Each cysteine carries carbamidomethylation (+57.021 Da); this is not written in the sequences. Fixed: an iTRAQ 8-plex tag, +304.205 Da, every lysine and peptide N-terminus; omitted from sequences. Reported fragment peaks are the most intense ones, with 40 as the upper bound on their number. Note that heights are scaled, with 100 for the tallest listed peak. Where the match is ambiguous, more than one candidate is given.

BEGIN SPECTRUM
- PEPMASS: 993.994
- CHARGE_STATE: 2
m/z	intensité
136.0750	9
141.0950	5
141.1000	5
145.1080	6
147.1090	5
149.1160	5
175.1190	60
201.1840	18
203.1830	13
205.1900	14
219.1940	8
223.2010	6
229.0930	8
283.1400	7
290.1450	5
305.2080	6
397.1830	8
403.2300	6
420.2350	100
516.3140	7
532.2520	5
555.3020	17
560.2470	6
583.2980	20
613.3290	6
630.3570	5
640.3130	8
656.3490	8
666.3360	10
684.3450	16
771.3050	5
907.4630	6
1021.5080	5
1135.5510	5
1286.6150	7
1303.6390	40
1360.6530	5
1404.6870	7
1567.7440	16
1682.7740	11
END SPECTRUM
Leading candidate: DYTPANNYNNLLDR
Estimated probability: 99%
Calculated monoisotopic mass: 1985.9750 Da; Explained intensity: 72%; Backbone bonds with an ion: 11 of 13; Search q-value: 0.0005; From protein: Photosystem I P700 chlorophyll a apoprotein A1 (psaA, A0T0L9); Position in protein: 416-429; Protein's organism: Phaeodactylum tricornutum; Observed mass: 1985.973 Da; Residues the ladder does not order: P4-A5, Y8-N9
Assigned peaks: 136.0750 -> imm Y, 175.1190 -> y1, 229.0930 -> internal NN, 283.1400 -> internal PAN, 290.1450 -> y2, 397.1830 -> internal PANN, 403.2300 -> y3, 420.2350 -> b1, 516.3140 -> y4, 560.2470 -> internal PANNY, 583.2980 -> b2, 613.3290 -> y5-NH3, 630.3570 -> y5, 656.3490 -> a3, 666.3360 -> b3-H2O, 684.3450 -> b3, 907.4630 -> y7, 1021.5080 -> y8, 1135.5510 -> y9, 1286.6150 -> y11-NH3, 1303.6390 -> y11, 1404.6870 -> y12, 1567.7440 -> y13

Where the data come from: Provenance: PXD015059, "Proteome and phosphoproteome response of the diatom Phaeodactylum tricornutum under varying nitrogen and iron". The sample material stems from Phaeodactylum tricornutum. Recorded for this sample: material: cells. The digestion used trypsin. The peptides were measured on LTQ Orbitrap Velos.